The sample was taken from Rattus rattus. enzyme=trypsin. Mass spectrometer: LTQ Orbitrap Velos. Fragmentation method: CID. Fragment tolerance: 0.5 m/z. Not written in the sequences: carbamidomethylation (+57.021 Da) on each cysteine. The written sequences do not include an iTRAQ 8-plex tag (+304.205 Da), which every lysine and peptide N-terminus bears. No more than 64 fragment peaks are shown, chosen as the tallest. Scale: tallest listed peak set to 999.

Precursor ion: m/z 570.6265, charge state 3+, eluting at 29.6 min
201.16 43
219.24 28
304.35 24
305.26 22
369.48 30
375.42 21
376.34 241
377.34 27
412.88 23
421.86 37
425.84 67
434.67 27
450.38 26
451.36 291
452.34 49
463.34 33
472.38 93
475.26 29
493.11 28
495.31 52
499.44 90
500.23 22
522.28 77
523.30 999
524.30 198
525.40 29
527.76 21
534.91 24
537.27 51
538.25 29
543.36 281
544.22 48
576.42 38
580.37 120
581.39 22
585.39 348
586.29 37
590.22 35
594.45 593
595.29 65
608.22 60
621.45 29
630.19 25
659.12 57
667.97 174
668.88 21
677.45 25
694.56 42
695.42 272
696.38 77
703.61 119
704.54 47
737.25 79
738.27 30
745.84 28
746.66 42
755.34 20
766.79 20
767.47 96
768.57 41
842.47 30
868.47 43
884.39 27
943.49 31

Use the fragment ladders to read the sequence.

For the precursor at m/z 570.6265 in charge state 3+, the neutral mass is 1708.858 Da.

y series, C-terminal residue first, counted from water plus a proton (19.018):
y1 451.36: +432.34 = K(+304.21)
y2 580.37: +129.01 = E
y3 695.42: +115.05 = D
y4 842.47: +147.05 = possibly F, or M(+15.99)
y5 943.49: +101.02 = T
Step from the last y ion to MH+: 766.37 = residues not identified by this step

b series | from N-terminus | start H+ (1.007):
b1 376.34: +375.33 = A with the terminal +304.21
b2 523.30: +146.96 = F
b4 767.47: +244.17 = maybe D + E, or F + P, or L/I + M, or M(+15.99) + P; order not shown
b5 868.47: +101.00 = T

Result: AF[244.17 Da]T[147.05 Da]DEK, incomplete where a mass is shown.

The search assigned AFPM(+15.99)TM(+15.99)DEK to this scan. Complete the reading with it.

Gap 244.17 -> PM(+15.99) (244.088)
Gap 147.05 -> M(+15.99) (147.035)
Its calculated mass is 1708.863 Da, and the precursor gives 1708.858.

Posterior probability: 0.99
Fragment assignments: y1 = 451.36, y2 = 580.37, y3 = 695.42, y4 = 842.47, y4²⁺ = 421.86, y5 = 943.49, y5²⁺ = 472.38, y7²⁺ = 594.45, y8²⁺ = 667.97, b1 = 376.34, b2 = 523.30, b4 = 767.47, b5 = 868.47, y3-H2O = 677.45, y7-H2O²⁺ = 585.39, b6-H2O²⁺ = 499.44, a2 = 495.31, b1 13C = 377.34, y1 13C = 452.34, b2 13C = 524.30, y2 13C = 581.39, y3 13C = 696.38, b4 13C = 768.57